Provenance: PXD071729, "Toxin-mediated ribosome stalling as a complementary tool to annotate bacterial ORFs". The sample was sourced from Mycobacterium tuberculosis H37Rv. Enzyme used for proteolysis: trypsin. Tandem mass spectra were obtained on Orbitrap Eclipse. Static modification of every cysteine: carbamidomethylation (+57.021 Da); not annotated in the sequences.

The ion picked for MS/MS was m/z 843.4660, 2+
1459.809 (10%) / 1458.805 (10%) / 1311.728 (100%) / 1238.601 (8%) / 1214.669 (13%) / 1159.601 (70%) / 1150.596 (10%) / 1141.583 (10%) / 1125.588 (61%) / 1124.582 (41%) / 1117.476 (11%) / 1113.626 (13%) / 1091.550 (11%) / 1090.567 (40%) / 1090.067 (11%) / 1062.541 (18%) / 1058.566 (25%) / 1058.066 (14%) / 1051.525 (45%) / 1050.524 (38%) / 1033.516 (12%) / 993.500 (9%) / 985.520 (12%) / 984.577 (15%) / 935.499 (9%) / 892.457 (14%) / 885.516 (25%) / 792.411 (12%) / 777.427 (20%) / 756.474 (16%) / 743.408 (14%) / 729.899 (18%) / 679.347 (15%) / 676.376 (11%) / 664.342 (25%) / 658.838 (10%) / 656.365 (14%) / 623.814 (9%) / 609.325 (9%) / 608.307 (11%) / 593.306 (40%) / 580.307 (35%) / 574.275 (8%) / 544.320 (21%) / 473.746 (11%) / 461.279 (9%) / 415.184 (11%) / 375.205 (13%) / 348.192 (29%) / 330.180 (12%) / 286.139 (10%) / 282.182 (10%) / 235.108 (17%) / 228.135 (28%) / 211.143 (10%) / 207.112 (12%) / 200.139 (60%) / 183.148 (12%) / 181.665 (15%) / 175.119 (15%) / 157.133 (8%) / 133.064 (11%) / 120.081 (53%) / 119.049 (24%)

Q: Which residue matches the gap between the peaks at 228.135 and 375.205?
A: The gap amounts to 147.070; the matching residue is phenylalanine (F) at residue mass 147.068.

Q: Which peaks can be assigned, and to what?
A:
mz,ion
175.119,y1+
544.320,y5+
756.474,y7+
885.516,y8+
984.577,y9+
1113.626,y10+
1214.669,y11+
1311.728,y12+
656.365,y12++
1458.805,y13+
729.899,y13++
228.135,b2+
375.205,b3+
1125.588,b10-NH3+
200.139,a2+
120.081,imm(F)
1459.809,y13+ 13C

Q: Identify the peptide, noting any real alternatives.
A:
#1 NIFPTEVELVAAQVR - 99%

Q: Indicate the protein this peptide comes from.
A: Medium/long-chain-fatty-acid--[acyl-carrier-protein] ligase MbtM (mbtM, P9WQ41), residues 424 to 438.

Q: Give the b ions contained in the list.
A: b2 and b3.

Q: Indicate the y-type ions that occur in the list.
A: y1, y5, y7, y8, y9, y10, y11, y12 and y13.

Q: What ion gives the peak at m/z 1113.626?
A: m/z 1113.626 corresponds to y10+, i.e. the last 10 residues (EVELVAAQVR), charge 1+.